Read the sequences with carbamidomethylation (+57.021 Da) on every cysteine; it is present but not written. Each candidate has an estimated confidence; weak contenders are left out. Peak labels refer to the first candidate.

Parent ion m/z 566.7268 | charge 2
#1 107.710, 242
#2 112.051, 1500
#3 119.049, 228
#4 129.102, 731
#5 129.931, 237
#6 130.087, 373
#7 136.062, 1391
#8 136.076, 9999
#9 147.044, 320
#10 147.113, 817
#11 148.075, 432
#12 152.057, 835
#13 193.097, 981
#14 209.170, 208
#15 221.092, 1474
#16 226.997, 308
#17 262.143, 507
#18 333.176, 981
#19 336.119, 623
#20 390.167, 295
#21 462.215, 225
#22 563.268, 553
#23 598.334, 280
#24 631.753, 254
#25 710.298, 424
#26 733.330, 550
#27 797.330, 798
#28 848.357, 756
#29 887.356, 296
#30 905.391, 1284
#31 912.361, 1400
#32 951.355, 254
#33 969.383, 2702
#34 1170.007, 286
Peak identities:
y1	147.113
y2	262.143
y3	333.176
y4	462.215
y5	563.268
y6	710.298
y7	797.330
y8	912.361
y9	969.383
b2	221.092
b3	336.119
y1-H2O	129.102
y1-NH3	130.087
y7-H2O²⁺	390.167
y8-CH4SO	848.357
a2	193.097
Y immonium	136.076
Interpretation: YGDSM[Oxidation]TEADK
Match probability: 0.99
Other possibilities: none close
Formula: C45H69N11O21S
Precursor error: +0.0 ppm
Matched intensity: 73%
Bond coverage: 9 of 9
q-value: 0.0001
Species: Homo sapiens

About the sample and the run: Sample source (organism): Homo sapiens. Protease: trypsin. Which fragmentation method? HCD.